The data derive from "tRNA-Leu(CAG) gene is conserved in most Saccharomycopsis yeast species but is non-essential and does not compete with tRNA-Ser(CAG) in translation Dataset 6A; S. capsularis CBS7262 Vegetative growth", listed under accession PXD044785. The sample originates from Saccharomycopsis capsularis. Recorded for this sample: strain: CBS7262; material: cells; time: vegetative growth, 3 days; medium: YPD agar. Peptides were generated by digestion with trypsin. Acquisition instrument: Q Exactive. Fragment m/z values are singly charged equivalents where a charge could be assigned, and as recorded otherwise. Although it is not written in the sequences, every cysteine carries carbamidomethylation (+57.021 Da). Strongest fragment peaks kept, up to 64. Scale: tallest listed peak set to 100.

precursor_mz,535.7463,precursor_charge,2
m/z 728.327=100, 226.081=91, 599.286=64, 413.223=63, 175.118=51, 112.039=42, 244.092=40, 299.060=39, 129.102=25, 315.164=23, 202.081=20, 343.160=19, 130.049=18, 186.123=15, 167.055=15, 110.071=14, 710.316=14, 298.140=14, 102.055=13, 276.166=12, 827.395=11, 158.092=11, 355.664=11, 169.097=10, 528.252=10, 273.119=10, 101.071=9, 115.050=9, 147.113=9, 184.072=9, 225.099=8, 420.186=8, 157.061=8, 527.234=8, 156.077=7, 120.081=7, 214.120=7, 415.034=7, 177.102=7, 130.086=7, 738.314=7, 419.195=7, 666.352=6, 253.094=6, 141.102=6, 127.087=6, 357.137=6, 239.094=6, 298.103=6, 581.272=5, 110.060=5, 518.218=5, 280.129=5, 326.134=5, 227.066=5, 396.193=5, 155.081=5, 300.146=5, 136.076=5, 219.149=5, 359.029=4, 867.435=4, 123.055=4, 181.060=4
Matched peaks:
728.327,y6
226.081,b2-H2O
599.286,y5
413.223,y3
175.118,y1
244.092,b2
315.164,a3
343.160,b3
130.049,b1
110.071,immonium H
710.316,y6-H2O
102.055,a1
276.166,y2
827.395,y7
158.092,y1-NH3
355.664,y6-H2O^2
528.252,y4
225.099,int. DH-CO
527.234,precursor-NH3^2
253.094,int. DH
581.272,y5-H2O
326.134,b3-NH3
227.066,b2-NH3
396.193,y3-NH3
300.146,y5^2
Sequence: [Acetyl]-SNVEADHTR, 99%
Molecular formula: C42H67N15O18
Calculated mass: 1069.4789 Da
Explained intensity: 62%
Source protein: Mitochondrial import inner membrane translocase subunit TIM17 (DASC09_044720, A0AAV5QRW0)
Neutral mass: 1069.478 Da
Residues the ladder does not order: none